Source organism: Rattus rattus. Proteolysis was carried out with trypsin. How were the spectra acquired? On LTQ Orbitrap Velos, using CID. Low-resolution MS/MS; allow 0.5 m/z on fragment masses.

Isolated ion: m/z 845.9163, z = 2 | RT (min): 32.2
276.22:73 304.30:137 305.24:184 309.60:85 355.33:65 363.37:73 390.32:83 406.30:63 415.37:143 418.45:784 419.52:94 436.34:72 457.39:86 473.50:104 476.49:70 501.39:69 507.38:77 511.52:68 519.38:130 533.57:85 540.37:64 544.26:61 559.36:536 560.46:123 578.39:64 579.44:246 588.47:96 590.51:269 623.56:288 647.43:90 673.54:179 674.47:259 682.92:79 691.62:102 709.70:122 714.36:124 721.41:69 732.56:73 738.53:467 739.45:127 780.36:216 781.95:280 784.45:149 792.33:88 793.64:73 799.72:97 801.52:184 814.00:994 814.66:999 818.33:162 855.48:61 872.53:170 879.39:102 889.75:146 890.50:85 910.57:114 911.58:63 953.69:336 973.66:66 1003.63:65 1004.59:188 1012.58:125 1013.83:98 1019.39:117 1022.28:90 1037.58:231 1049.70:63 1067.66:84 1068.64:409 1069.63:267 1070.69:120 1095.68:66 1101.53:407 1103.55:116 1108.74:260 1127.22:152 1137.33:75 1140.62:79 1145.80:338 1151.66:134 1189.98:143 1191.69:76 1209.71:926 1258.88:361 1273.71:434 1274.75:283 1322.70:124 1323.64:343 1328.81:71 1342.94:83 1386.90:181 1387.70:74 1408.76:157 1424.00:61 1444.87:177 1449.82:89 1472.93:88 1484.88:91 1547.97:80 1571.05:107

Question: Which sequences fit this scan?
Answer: (itraq8)-ITATM(ox)DDM(ox)LSTR
Estimated probability: 99%
Close rivals: nothing close

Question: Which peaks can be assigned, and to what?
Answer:
y2 276.22
y3 363.37
y4 476.49
y5 623.56
y6 738.53
y9 1101.53
y11 1273.71
b1 418.45
b2 519.38
b3 590.51
b4 691.62
b6 953.69
b7 1068.64
b9 1328.81
y6-NH3 721.41
b4-H2O 673.54
b1 isotope 419.52
y6 isotope 739.45
b7 isotope 1069.63
y11 isotope 1274.75

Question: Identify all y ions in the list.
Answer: y2, y3, y4, y5, y6, y9 and y11.

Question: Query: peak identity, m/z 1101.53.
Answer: The identity of the m/z 1101.53 peak is y9: the last 9 residues (TMDDMLSTR), charge 1+.